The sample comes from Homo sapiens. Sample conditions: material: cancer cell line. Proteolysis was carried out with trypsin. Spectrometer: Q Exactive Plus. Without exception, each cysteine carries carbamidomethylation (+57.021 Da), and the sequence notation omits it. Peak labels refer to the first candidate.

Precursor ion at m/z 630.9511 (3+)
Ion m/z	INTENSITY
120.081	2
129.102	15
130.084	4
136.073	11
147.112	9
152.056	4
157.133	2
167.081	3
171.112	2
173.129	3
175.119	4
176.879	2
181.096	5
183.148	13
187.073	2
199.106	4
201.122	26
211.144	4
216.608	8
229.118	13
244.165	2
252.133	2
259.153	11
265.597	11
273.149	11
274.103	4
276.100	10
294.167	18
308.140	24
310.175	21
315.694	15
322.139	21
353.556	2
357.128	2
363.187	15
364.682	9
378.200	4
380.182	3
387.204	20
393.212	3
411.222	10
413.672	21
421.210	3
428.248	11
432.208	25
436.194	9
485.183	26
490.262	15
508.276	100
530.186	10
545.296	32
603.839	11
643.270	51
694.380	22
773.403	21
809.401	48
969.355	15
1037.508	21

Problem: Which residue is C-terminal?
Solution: Lysine, written K.

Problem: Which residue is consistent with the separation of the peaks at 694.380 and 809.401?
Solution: The interval measures 115.021 and matches aspartate (D), residue mass 115.027.

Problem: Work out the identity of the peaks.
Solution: 147.112 (y1), 310.175 (y2), 411.222 (y3), 508.276 (y4), 694.380 (y6), 809.401 (y7), 1037.508 (y9), 294.167 (b2), 969.355 (b7), 485.183 (b7(2+)), 129.102 (y1-H2O), 130.084 (y1-NH3), 393.212 (y3-H2O), 490.262 (y4-H2O), 363.187 (b3-H3PO4), 530.186 (b4-H3PO4), 265.597 (b4-H3PO4(2+)), 643.270 (b5-H3PO4), 322.139 (b5-H3PO4(2+)), 436.194 (b7-H3PO4(2+)), 171.112 (internal PT-CO), 181.096 (internal PT-H2O), 199.106 (internal PT), 201.122 (internal ID-CO), 229.118 (internal ID), 136.073 (Y immonium)

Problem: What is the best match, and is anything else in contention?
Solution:
#1 RHS[Phospho]S[Phospho]LIDIDSVPTYK [firm, 99%]

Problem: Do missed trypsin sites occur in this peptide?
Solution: 1, on the C-terminal side of R1.

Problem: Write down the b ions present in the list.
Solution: b2 and b7.

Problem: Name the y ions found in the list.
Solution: y1, y2, y3, y4, y6, y7 and y9.